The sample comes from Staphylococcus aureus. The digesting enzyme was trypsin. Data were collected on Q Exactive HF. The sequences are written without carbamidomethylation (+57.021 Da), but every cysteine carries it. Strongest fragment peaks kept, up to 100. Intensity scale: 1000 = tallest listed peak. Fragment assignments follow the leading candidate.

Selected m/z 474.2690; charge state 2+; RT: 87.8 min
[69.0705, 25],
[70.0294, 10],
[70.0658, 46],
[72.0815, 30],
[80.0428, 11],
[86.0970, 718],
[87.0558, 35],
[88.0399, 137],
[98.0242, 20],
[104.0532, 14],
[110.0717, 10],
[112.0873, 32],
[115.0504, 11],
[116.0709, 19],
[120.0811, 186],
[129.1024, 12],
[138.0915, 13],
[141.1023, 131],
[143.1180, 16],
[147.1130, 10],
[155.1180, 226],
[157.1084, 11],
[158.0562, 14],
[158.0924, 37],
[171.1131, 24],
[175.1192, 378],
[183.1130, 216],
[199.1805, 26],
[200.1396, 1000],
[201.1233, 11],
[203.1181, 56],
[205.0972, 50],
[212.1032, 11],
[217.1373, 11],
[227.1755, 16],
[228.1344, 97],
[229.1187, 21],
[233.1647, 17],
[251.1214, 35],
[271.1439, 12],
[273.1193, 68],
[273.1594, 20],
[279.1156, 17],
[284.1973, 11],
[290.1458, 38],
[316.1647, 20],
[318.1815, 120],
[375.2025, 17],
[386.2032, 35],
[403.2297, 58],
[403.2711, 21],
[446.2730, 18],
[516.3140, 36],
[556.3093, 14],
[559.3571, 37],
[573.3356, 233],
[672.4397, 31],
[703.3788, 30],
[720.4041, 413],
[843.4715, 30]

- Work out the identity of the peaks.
  y1 175.1192; y2 290.1458; y3 403.2297; y4 516.3140; y5 573.3356; y6 720.4041; b2 228.1344; b3 375.2025; y1-H2O 157.1084; y1-NH3 158.0924; y2-NH3 273.1193; y3-NH3 386.2032; y5-NH3 556.3093; y6-NH3 703.3788; a1 87.0558; a2 200.1396; internal GL-CO 143.1180; internal GL 171.1131; internal LI-CO 199.1805; internal ID-CO 201.1233; internal FG 205.0972; internal LI 227.1755; internal ID 229.1187; internal GLI 284.1973; internal IFG 318.1815; L/I immonium 86.0970; D immonium 88.0399; R-NH3 immonium 112.0873; F immonium 120.0811

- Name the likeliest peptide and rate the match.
  NIFGLIDR
ID confidence: almost certain, 99%
Other candidates: none found

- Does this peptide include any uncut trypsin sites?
  Missed cleavages: none.

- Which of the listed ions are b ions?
  b2 and b3.

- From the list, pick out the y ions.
  y1, y2, y3, y4, y5 and y6.

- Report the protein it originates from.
  Cell shape-determining protein MreC (D7URR5), residues 187 to 194 (other genes whose proteins hold it: 6).